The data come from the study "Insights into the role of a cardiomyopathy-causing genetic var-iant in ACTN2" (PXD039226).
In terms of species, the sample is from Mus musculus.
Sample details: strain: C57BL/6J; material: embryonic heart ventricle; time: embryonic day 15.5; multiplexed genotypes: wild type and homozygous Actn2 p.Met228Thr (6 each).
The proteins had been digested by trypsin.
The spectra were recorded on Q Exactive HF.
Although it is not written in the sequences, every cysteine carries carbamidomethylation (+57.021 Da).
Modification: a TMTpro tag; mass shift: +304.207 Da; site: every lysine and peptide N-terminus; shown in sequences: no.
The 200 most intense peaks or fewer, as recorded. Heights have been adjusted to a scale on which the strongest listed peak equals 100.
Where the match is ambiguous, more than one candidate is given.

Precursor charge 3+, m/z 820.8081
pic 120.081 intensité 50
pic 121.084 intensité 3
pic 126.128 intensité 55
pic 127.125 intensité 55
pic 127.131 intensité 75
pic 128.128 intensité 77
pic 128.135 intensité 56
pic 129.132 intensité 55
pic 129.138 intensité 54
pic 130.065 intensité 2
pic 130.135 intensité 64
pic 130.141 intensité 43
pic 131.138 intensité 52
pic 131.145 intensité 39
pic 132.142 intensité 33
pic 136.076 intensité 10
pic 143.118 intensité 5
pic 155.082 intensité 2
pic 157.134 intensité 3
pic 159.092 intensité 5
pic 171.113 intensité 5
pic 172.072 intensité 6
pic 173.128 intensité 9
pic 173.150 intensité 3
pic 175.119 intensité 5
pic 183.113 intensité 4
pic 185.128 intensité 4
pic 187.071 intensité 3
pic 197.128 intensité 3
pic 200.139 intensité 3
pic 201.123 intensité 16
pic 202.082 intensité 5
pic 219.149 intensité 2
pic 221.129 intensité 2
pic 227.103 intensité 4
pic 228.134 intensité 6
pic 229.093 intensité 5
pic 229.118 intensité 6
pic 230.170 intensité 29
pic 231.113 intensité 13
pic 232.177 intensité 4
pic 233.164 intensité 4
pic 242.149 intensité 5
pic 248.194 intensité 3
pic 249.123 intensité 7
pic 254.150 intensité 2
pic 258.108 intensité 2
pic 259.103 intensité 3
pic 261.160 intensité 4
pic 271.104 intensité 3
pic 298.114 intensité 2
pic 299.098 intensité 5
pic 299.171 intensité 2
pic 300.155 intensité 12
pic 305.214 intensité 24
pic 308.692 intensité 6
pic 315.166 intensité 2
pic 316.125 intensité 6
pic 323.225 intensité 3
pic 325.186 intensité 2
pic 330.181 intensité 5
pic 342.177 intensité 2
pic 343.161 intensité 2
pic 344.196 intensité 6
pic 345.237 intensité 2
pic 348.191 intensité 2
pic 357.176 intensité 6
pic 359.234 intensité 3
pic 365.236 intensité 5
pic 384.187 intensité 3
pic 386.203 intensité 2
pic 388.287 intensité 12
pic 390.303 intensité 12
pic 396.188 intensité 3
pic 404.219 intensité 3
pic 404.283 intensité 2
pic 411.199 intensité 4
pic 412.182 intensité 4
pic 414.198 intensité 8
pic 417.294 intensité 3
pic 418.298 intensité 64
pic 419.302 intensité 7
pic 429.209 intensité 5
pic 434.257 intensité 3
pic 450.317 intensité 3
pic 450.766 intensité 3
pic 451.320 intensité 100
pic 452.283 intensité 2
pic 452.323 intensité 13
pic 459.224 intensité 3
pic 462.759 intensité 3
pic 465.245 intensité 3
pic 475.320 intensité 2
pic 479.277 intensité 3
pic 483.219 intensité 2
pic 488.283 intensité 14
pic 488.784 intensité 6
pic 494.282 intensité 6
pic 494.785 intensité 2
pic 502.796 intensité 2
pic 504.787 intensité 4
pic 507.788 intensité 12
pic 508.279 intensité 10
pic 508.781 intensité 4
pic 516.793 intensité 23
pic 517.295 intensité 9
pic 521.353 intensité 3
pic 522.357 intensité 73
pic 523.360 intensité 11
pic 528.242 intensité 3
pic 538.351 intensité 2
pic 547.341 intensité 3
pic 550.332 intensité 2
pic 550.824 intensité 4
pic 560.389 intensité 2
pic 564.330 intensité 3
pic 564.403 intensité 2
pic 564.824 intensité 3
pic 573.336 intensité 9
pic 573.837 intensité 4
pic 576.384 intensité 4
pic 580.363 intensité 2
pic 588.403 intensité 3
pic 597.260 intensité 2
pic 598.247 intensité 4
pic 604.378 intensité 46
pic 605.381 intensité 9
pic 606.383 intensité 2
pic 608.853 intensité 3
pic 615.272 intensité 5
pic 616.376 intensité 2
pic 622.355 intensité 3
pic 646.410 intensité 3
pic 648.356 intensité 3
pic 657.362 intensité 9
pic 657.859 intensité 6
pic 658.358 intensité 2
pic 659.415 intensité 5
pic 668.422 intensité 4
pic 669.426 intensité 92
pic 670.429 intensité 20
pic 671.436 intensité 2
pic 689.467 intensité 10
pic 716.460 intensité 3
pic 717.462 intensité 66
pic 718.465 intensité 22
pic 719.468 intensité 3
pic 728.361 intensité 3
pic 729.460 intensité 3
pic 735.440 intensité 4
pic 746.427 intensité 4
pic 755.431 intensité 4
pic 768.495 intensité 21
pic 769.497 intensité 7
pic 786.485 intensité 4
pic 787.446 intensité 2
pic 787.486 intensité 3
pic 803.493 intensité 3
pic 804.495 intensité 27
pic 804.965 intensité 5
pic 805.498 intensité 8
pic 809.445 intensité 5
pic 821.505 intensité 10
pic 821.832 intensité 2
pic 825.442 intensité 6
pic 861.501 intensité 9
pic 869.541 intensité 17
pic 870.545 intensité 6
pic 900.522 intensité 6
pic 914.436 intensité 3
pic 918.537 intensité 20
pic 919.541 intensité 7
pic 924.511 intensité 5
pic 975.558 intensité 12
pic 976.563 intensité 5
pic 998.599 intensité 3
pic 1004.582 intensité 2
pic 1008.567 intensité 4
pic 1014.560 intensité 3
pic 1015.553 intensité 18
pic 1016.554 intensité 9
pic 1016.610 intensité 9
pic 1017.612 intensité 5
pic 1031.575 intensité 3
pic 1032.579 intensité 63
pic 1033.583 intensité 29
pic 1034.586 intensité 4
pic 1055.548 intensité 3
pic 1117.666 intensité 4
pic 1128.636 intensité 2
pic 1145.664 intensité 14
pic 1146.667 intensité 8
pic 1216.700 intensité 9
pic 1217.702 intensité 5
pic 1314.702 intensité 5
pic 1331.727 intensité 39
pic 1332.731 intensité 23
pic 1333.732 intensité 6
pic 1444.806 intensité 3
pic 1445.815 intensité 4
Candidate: IWISNGGLADIFTVFAK
Estimated probability: 99%
Mods: only the fixed ones
Formula: C105[13C]14H184N22[15N]4O29
Mass error: -2.0 ppm
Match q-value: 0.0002
Source protein: Very long-chain specific acyl-CoA dehydrogenase, mitochondrial (Acadvl, P50544)
Protein positions: 249-265
Protein's organism: Mus musculus
Neutral mass: 2459.402 Da
Annotated peaks: 451.320 y1, 669.426 y3, 128.128 tag reporter, 127.131 tag reporter, 522.357 y2, 717.462 b3, 130.135 tag reporter, 418.298 b1, 1032.579 b7, 128.135 tag reporter, 127.125 tag reporter, 129.132 tag reporter, 126.128 tag reporter, 129.138 tag reporter, 131.138 tag reporter, 120.081 immonium F, 604.378 b2, 130.141 tag reporter, 1331.727 b10, 131.145 tag reporter, 132.142 tag reporter, 1033.583 b7 isotope, 804.495 b4, 305.214 cleaved tag, 1332.731 b10 isotope, 718.465 b3 isotope, 768.495 y4, 670.429 y3 isotope, 918.537 b5, 1015.553 b7-NH3, 869.541 y5, 201.123 internal IS, 1145.664 b8, 452.323 y1 isotope, 231.113 internal FT-H2O, 975.558 b6, 390.303 a1, 300.155 internal LAD, 523.360 y2 isotope, 689.467 a3, 605.381 b2 isotope, 1216.700 b9, 1016.610 y6, 1016.554 b7-NH3 isotope, 173.128 internal IS-CO, 805.498 b4 isotope, 1146.667 b8 isotope, 769.497 y4 isotope, 249.123 internal FT, 419.302 b1 isotope, 919.541 b5 isotope, 172.072 internal NG, 900.522 b5-H2O, 357.176 internal GLAD, 870.545 y5 isotope, 229.118 internal DI, 316.125 internal SNGG, 228.134 internal GGL, 1333.732 b10 2nd isotope, 330.181 internal FTV-H2O, 1217.702 b9 isotope, 229.093 internal NGG, 1017.612 y6 isotope, 976.563 b6 isotope, 202.082 internal SN, 159.092 immonium W, 171.113 internal GL, 143.118 internal GL-CO, 1314.702 b10-NH3, 242.149 internal GLA, 786.485 b4-H2O, 1445.815 b11 isotope, 1034.586 b7 2nd isotope, 185.128 internal LA, 576.384 a2, 261.160 internal IF, 183.113 internal IS-H2O, 233.164 internal IF-CO, 1117.666 a8, 998.599 y6-H2O, 259.103 internal SNG, 121.084 immonium F isotope, 187.071 internal AD, 719.468 b3 2nd isotope, 1014.560 b7-H2O, 157.134 internal LA-CO, 1444.806 b11, 787.486 b4-H2O isotope, 1004.582 a7, 221.129 internal FT-CO, 348.191 internal FTV, 606.383 b2 2nd isotope, 299.171 internal GGLA, 671.436 y3 2nd isotope, 342.177 internal NGGL, 315.166 internal ISN, 1128.636 b8-NH3